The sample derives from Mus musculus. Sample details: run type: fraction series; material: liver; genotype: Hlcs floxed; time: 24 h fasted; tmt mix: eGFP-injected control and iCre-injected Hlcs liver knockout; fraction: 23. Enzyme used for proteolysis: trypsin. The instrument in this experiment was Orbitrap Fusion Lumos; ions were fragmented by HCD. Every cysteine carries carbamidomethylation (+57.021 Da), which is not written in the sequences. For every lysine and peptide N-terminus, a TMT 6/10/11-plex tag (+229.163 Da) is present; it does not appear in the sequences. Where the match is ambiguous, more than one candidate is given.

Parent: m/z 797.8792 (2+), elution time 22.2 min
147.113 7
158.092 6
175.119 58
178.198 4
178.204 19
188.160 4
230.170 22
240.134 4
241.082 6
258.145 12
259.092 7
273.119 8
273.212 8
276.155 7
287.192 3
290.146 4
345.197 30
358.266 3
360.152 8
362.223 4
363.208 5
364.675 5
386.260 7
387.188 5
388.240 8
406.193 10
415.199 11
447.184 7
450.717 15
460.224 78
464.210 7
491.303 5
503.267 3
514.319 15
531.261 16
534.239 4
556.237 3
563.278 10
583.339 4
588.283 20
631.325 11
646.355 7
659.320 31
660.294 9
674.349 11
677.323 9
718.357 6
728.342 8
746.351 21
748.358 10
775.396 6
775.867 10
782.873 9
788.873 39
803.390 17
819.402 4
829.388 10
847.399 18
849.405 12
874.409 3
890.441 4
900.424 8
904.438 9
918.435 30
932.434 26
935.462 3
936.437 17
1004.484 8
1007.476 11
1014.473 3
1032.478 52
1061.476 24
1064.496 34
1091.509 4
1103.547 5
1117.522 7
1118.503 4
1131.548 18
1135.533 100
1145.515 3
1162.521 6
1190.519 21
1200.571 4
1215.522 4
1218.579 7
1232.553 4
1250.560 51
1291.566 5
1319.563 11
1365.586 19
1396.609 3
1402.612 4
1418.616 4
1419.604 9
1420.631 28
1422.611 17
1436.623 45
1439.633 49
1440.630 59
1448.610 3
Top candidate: DDAGASTANVSSDR [0.99]
Modifications: only the fixed ones
Molecular formula: C59[13C]4H104N19[15N]O28
Monoisotopic mass: 1593.7433 Da
Share of listed intensity explained: 60%
Bond coverage: 13 of 13
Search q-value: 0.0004
From protein: Coiled-coil domain-containing protein 43 (Ccdc43, Q9CR29)
Residues: 147-160
Taxon: Mus musculus
Residues the ladder does not order: none
Assignments:
- 1135.533: y12
- 460.224: b2
- 175.119: y1
- 1032.478: b9
- 1250.560: y13
- 788.873: precursor-H2O 2+
- 1064.496: y11
- 659.320: b5
- 345.197: b1
- 918.435: b8
- 1420.631: b13
- 230.170: intact tag
- 746.351: b6
- 588.283: b4
- 847.399: b7
- 1131.548: b10
- 936.437: y9
- 531.261: b3
- 849.405: y8
- 631.325: a5
- 1007.476: y10
- 748.358: y7
- 829.388: b7-H2O
- 563.278: y5
- 660.294: y6-NH3
- 677.323: y6
- 900.424: b8-H2O
- 1004.484: a9
- 728.342: b6-H2O
- 360.152: y3-NH3
- 273.119: y2-NH3
- 447.184: y4-NH3
- 1218.579: b11
- 1117.522: y12-H2O
- 464.210: y4
- 158.092: y1-NH3
- 718.357: a6
- 1103.547: a10
- 290.146: y2
- 819.402: a7
- 890.441: a8
- 1118.503: y12-NH3
- 1232.553: y13-H2O
- 1200.571: b11-H2O
- 503.267: a3
- 1014.473: b9-H2O